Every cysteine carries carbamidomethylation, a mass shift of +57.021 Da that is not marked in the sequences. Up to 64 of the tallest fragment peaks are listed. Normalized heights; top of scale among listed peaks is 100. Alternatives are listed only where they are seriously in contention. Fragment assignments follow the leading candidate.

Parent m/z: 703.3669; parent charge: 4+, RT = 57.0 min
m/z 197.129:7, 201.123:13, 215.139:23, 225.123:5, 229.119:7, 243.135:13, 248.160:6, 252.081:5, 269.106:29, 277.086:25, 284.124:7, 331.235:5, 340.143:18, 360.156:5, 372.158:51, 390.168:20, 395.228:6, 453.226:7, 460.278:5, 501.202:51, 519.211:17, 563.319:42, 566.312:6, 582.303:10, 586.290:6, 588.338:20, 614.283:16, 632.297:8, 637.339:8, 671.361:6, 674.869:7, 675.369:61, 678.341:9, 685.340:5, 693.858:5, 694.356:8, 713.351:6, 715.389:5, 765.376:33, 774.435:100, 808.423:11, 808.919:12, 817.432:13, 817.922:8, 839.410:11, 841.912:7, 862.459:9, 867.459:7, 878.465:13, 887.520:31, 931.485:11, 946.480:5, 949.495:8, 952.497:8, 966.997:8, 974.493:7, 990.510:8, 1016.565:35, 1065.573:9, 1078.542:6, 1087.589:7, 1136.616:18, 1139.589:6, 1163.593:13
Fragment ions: y2 +TK 248.160; y3 +F 395.228; y5 +PA 563.319; y6 +D 678.341; y7 +S 765.376; y8 +L 878.465; y9 +A 949.495; y10 +E 1078.542; b2 +EI 243.135; b10 1139.589; b16++ 817.432; b18++ +VE 931.485; b19++ +A 966.997; b2-H2O 225.123; b5-NH3 582.303; b13-H2O++ 693.858; b13-NH3++ 694.356; b16-H2O++ 808.423; b16-NH3++ 808.919; a2 215.139; int DPA 284.124
Peptide matches:
1) EIVEKEDKPAPPAAGTVEALSDPAFTK, probability 0.90
Calculated mass: 2809.4386 Da | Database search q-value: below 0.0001 | Protein match: Segregation and condensation protein B (scpB, Q1D5Q1) | Residues: 251-277 | Neutral mass: 2809.438 Da

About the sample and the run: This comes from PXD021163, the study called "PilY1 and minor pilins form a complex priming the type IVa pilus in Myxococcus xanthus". The sample was sourced from Myxococcus xanthus DK 1622. The sample: strain: DK1622 derivative. The proteins were cleaved with trypsin. Run on Q Exactive.